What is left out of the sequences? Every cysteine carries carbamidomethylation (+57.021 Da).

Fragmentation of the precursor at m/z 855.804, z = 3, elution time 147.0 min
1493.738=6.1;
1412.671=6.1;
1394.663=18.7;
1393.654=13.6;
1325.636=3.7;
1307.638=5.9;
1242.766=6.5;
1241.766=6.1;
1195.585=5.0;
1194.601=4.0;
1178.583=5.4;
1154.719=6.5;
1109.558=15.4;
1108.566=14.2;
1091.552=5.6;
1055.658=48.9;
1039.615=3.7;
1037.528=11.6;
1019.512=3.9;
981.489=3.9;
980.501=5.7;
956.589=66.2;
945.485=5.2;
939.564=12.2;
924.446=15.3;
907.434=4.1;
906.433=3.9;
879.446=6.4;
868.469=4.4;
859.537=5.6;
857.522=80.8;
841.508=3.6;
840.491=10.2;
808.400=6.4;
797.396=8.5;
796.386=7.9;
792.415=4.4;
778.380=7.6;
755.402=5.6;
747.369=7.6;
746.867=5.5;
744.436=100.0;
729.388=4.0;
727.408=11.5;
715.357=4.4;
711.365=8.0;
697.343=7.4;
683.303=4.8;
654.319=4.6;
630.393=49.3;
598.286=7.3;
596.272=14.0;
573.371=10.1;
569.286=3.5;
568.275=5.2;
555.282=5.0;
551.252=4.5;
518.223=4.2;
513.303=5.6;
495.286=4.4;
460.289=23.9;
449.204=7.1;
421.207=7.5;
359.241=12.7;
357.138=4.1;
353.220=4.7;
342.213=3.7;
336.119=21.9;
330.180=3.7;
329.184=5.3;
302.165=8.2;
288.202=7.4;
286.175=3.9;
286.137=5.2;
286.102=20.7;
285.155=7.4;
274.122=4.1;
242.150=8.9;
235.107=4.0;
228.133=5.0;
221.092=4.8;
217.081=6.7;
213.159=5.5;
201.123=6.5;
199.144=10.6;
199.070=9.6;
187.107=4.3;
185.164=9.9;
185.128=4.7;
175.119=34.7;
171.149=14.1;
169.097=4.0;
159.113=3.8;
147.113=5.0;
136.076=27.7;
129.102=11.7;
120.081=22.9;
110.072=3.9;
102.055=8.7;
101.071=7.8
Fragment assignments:
y1 +R: 175.12
y2 +L: 288.20
y3 +A: 359.24
y4 +T: 460.29
y5 +L: 573.37
y6 +G: 630.39
y7 +N: 744.44
y8 +L: 857.52
y9 +V: 956.59
y10 +V: 1055.66
y11 +V: 1154.72
y12 +S: 1241.77
b2 +YG: 221.09
b3 +D: 336.12
b4 +L: 449.20
b5 +F: 596.27
b6 +S: 683.30
b7 +L: 796.39
b8 +Q: 924.45
b9 +L: 1037.53
b10 +A: 1108.57
y3-NH3: 342.21
y7-NH3: 727.41
y8-NH3: 840.49
y9-NH3: 939.56
b7-H2O: 778.38
b8-H2O: 906.43
b9-H2O: 1019.51
b10-NH3: 1091.55
b11-NH3: 1178.58
b13-H2O: 1393.65
a4: 421.21
a5: 568.28
int(SV-CO): 159.11
int(SV-H2O): 169.10
int(VV-CO): 171.15
int(LA): 185.13
int(VL-CO): 185.16
int(SV): 187.11
int(SE-H2O): 199.07
int(VV): 199.14
int(SL): 201.12
int(VL): 213.16
int(SE): 217.08
int(LN): 228.13
int(FS): 235.11
int(LQ): 242.15
int(LNG): 285.16
int(SVV): 286.18
int(SLQ): 329.18
imm. Q: 101.07
imm. E: 102.06
imm. F: 120.08
imm. Y: 136.08
b8-H2O 13C: 907.43
y12 13C: 1242.77
b13-H2O 13C: 1394.66
First choice: YGDLFSLQLASESVVVLNGLTALR, probability 99%
Mods: none
Theoretical neutral mass: 2564.3850 Da
Cleavages seen: 21 of 23
Source protein: Cytochrome P450 (Cyp2d22, Q9JKY7)
Organism: Mus musculus

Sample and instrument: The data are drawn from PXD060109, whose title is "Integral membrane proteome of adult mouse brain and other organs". The sample material stems from Mus musculus. Sample conditions: genotype: wild type; material: bladder; extract: integral membrane fraction (carbonate-extracted); time: adult. Digestion enzyme: trypsin.